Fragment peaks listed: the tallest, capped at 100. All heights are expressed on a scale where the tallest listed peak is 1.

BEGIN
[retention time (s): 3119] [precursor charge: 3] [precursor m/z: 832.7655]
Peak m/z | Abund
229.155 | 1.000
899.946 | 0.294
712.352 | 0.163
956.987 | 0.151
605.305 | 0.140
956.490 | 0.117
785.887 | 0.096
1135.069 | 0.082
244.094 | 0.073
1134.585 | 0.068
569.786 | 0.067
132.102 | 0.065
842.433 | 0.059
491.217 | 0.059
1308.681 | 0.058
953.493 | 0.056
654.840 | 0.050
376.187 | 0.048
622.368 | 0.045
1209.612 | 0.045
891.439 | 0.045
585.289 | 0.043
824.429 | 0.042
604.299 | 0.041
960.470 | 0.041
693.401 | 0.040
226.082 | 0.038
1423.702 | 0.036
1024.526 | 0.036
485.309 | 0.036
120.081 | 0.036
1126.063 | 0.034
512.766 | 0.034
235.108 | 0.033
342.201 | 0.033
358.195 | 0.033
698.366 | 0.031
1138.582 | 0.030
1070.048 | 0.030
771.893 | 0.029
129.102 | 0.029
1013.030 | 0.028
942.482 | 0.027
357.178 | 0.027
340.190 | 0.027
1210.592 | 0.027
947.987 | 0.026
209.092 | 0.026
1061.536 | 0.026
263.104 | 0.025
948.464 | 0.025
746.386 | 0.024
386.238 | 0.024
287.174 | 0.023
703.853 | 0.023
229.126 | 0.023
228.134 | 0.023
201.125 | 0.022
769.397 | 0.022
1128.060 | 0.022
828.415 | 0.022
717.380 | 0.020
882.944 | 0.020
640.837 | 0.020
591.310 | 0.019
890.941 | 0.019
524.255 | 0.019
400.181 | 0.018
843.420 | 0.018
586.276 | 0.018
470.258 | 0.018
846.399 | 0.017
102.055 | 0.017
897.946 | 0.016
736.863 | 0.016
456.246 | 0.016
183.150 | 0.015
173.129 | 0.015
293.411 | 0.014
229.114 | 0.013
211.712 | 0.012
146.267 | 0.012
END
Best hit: TGKVVHAMEANAVDFLDLLNEPL (near certain, 99%)
Modified residues: none
Theoretical neutral mass: 2495.2730 Da
Explained intensity: 81%
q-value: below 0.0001
Source protein: MotA/TolQ/ExbB proton channel (Celly_2039, F0RDV0)
Neutral mass: 2495.275 Da
Stretches of unproven order: T1-K3
Peak annotations:
immonium E: 102.06
immonium F: 120.08
y1: 132.10
internal NE-H2O: 226.08
internal LN: 228.13
y2: 229.16
internal DF-CO: 235.11
internal NE: 244.09
internal DF: 263.10
b3: 287.17
y3-H2O: 340.19
internal LDL: 342.20
internal LNE: 357.18
y3: 358.20
internal DFL: 376.19
b4: 386.24
internal NAVD: 400.18
internal DLLN: 456.25
b5: 485.31
internal DFLD: 491.22
b10^2+: 512.77
b11^2+: 569.79
b12^2+: 605.31
b6: 622.37
b13^2+: 654.84
b7: 693.40
b14-NH3^2+: 703.85
b14^2+: 712.35
b15^2+: 785.89
b8: 824.43
b16^2+: 842.43
b17-H2O^2+: 890.94
b17-NH3^2+: 891.44
b17^2+: 899.95
b18-NH3^2+: 947.99
b9: 953.49
b18^2+: 956.49
b18^2+ isotope: 956.99
b19^2+: 1013.03
b10: 1024.53
b20-NH3^2+: 1061.54
b20^2+: 1070.05
b21-NH3^2+: 1126.06
b21^2+: 1134.59
b11: 1138.58
b12: 1209.61
b13: 1308.68
b14: 1423.70

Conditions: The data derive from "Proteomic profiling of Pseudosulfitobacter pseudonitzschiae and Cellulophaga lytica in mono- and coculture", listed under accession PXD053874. Species listed for the study: Cellulophaga lytica and Pseudosulfitobacter pseudonitzschiae. Sample conditions: material: cells from agar colonies; medium: RMAR agar (1.2% agar). Proteins were subjected to digestion with trypsin. Fragmentation by HCD; spectra measured on Orbitrap Exploris 480.